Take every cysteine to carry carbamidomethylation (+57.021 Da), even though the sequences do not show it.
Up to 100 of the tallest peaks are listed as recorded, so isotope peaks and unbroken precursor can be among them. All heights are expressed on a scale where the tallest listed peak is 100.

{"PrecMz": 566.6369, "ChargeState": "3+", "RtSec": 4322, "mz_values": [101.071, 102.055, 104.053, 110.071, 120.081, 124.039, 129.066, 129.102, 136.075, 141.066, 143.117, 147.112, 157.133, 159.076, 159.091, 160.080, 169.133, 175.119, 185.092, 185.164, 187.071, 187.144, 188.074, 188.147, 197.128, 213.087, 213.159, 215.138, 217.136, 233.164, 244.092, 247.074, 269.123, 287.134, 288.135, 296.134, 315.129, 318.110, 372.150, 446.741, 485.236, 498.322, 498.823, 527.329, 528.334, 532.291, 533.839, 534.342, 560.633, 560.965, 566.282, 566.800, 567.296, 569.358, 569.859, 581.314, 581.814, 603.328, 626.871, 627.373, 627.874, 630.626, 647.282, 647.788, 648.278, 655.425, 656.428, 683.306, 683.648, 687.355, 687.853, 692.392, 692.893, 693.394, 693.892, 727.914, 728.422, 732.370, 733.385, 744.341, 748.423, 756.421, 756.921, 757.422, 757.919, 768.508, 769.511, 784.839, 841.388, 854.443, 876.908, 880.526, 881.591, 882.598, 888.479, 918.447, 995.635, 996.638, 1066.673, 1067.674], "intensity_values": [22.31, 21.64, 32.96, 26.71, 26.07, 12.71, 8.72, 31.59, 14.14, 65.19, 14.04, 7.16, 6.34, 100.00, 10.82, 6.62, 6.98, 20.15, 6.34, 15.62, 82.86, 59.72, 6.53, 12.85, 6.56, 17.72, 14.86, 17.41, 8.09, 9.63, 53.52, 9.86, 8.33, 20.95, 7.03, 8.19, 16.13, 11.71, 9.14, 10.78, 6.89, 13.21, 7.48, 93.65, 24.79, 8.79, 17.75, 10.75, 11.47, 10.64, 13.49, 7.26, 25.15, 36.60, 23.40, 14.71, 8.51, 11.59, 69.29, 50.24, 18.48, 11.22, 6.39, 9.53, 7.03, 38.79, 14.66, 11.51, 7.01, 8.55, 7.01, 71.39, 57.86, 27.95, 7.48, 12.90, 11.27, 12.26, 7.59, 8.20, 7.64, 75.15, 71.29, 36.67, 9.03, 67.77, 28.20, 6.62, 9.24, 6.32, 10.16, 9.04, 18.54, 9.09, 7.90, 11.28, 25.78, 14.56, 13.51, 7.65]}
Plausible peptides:
* GEGAMDAANILKPALAR	0.99
Mods: none
Precursor error: -2.5 ppm
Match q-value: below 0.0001
Neutral mass: 1696.889 Da
Order taken from the database: G1-E2, P13-A16
Ions assigned:
175.119 y1+
527.329 y5+
655.425 y6+
768.508 y7+
881.591 y8+
995.635 y9+
498.322 y9++
1066.673 y10+
533.839 y10++
569.358 y11++
626.871 y12++
692.392 y13++
727.914 y14++
756.421 y15++
187.071 b2+
244.092 b3+
315.129 b4+
159.076 a2+
287.134 a4+
560.633 precursor-H2O+++
101.071 GA-CO internal
129.066 GA internal
247.074 MD internal
318.110 AMD internal
372.150 DAAN internal
102.055 immonium E
104.053 immonium M
160.080 a2+ 13C
188.074 b2+ 13C
288.135 a4+ 13C
498.823 y9++ 13C
528.334 y5+ 13C
534.342 y10++ 13C
560.965 precursor-H2O+++ 13C
569.859 y11++ 13C
627.373 y12++ 13C
627.874 y12++ 13C2
656.428 y6+ 13C
692.893 y13++ 13C
693.394 y13++ 13C2
693.892 y13++ 13C3
756.921 y15++ 13C
757.422 y15++ 13C2
757.919 y15++ 13C3
769.511 y7+ 13C
882.598 y8+ 13C
996.638 y9+ 13C
1067.674 y10+ 13C

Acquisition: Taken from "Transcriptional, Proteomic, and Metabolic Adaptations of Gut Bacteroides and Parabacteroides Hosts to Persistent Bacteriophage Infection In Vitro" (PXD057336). Proteins were cut into peptides with trypsin. The spectra come from Orbitrap Exploris 480, and fragmentation was by HCD.